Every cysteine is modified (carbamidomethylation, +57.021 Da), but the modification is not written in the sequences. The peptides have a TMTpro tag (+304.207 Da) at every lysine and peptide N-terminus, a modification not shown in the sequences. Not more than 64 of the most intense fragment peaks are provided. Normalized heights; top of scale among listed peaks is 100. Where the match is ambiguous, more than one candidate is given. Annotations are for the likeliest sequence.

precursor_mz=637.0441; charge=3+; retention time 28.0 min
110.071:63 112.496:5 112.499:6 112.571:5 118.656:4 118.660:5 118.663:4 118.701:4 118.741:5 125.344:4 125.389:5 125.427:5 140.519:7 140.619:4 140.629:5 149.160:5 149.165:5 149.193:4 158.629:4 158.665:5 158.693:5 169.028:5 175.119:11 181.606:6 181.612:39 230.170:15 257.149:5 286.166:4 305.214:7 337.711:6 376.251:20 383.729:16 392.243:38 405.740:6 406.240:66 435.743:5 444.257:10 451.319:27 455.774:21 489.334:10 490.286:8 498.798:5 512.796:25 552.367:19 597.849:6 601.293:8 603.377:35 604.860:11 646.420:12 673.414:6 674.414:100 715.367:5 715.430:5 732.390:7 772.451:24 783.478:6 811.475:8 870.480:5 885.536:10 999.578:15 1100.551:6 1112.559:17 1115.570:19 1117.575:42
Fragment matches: y1 +K = 451.319 | y2 +T = 552.367 | y3 +Y = 715.430 | y4 +G = 772.451 | y5 +L = 885.536 | y6 +N = 999.578 | b1 +A = 376.251 | b2 +I = 489.334 | b3 +N = 603.377 | b4 +A = 674.414 | b5 +H = 811.475 | b5^2+ = 406.240 | b6^2+ +V = 455.774 | b7^2+ +N = 512.796 | b9^2+ +LG = 597.849 | a4 = 646.420 | a5 = 783.478 | H immonium = 110.071 | tag ion = 305.214
Peptide: AINAHVNLGYTK - very strong, 99%
Modifications: only the fixed ones
Elemental formula: C74[13C]14H143N19[15N]4O23
Calculated monoisotopic mass: 1908.1078 Da
Precursor mass error: +1.4 ppm
Share of listed intensity explained: 54%
Cleavages seen: 11 of 11
Protein's organism: Homo sapiens
Neutral mass: 1908.110 Da
Residues whose order the peaks leave open: none

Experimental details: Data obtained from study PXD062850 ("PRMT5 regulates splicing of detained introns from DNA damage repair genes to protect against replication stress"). Sample organism: Homo sapiens. Sample details: material: Merkel cell carcinoma cells. Cleaved with trypsin. MS instrument: Orbitrap Eclipse | fragmentation: HCD.